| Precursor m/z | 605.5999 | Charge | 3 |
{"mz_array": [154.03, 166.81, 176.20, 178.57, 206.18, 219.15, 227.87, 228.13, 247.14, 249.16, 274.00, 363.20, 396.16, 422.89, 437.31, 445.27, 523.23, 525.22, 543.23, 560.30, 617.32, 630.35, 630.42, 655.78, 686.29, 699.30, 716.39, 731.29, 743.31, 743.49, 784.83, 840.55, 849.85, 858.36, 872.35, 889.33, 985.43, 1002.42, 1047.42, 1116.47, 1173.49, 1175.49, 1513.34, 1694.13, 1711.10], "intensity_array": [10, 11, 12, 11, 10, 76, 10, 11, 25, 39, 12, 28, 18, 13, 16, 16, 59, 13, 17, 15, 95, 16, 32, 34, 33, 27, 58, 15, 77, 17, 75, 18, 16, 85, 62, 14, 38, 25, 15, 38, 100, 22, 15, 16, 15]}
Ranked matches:
#1 VFGNSHGMLQ[Deamidated]GYC[Carbamidomethyl]STR (99%)
Formula: C76H115N23O25S2
Calculated monoisotopic mass: 1813.7876 Da
Mass error: -5.3 ppm
Share of listed intensity explained: 57%
Bond coverage: 12 of 15
Measured neutral mass: 1813.778 Da
Order taken from the database: G3-N4, S14-R16
Fragment matches: y3+ at 363.20 | y4+ at 523.23 | y5+ at 686.29 | y6+ at 743.31 | y7+ at 872.35 | y8+ at 985.43 | y9+ at 1116.47 | y10+ at 1173.49 | y11++ at 655.78 | y12++ at 699.30 | y14++ at 784.83 | y15++ at 858.36 | b2+ at 247.14 | y15-NH3++ at 849.85 | a2+ at 219.15 | internal GNSH at 396.16

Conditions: Cleavage enzyme: trypsin. MS instrument: Orbitrap Fusion Lumos | fragmentation: HCD.